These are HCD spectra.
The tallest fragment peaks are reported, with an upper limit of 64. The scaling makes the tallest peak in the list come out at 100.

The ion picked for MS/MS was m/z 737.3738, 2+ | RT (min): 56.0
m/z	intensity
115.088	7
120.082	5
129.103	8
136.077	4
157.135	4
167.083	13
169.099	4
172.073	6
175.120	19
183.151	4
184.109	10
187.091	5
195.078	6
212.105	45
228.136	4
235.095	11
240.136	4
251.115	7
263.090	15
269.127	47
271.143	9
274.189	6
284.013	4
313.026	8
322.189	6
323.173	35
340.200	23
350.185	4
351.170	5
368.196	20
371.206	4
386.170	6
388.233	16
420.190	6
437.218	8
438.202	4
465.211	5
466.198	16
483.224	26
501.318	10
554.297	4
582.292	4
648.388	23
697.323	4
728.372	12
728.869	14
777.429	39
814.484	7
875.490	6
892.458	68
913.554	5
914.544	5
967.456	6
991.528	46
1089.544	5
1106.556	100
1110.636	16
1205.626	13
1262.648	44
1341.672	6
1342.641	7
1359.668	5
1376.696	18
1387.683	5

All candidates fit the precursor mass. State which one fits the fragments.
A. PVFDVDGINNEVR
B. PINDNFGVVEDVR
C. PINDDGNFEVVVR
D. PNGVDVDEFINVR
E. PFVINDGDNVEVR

Which one? D, PNGVDVDEFINVR. How many b and y ions match? 3 for A, 3 for B, 3 for C, 18 for D and 3 for E.

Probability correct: 0.99
Explained peaks: 175.12: y1, 274.19: y2, 388.23: y3, 501.32: y4, 648.39: y5, 777.43: y6, 892.46: y7, 991.53: y8, 1106.56: y9, 1205.63: y10, 1262.65: y11, 1376.70: y12, 212.11: b2, 269.13: b3, 368.20: b4, 483.22: b5, 582.29: b6, 697.32: b7, 371.21: y3-NH3, 1359.67: y12-NH3, 195.08: b2-NH3, 251.12: b3-H2O, 350.19: b4-H2O, 351.17: b4-NH3, 465.21: b5-H2O, 466.20: b5-NH3, 184.11: a2, 340.20: a4, 554.30: a6, 728.37: parent-H2O 2+, 728.87: parent-NH3 2+, 172.07: int NG, 228.14: int IN, 271.14: int NGV, 386.17: int NGVD, 120.08: immonium F